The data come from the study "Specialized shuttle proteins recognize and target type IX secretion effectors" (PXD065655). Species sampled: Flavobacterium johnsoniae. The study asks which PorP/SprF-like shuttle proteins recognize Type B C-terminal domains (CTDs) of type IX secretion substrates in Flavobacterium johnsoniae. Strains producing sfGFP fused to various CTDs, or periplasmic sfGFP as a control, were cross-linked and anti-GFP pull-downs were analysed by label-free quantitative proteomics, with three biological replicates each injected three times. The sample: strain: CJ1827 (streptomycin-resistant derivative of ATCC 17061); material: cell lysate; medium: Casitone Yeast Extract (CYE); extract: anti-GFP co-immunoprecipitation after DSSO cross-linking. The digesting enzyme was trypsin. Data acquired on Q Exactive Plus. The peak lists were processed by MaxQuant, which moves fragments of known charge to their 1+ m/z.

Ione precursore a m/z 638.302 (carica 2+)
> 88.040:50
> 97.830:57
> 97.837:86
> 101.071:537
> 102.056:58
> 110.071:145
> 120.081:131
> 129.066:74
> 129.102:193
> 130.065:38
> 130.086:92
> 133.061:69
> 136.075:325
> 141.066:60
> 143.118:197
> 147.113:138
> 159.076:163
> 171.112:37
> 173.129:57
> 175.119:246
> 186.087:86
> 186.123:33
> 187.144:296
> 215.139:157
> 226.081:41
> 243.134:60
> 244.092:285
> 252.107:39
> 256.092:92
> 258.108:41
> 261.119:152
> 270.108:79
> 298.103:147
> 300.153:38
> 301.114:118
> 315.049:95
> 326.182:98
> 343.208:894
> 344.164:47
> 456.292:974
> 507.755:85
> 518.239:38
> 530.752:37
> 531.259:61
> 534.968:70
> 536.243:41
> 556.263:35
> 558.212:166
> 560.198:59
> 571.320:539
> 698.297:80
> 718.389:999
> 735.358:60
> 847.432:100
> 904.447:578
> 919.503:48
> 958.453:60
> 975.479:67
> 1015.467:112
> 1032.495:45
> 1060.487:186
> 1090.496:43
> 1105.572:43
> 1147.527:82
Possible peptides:
- AGDQE(+57.02)FDLPAR (0.55)
- (+57.02)-AGDQEFDLPAR (0.30)
- something unlisted (0.15)
Same sequence; the site is what is uncertain.
From protein: Dipeptidyl-peptidase (SAMN05444388_103407, A0A1M5LBB3)
Residues: 604-614
Precursor neutral mass: 1274.589 Da
Fragment ions, taking the likeliest candidate: immonium D 88.04 | a2 101.07 | immonium F 120.08 | b2 129.07 | y1 175.12 | b3-H2O 226.08 | b3 244.09 | GDQ internal 301.11 | y3-NH3 326.18 | y3 343.21 | y4 456.29 | y8-H2O++ 507.76 | b5 558.21 | y5 571.32 | y6 718.39 | y7 904.45 | y8-NH3 1015.47 | y8 1032.50 | y9 1147.53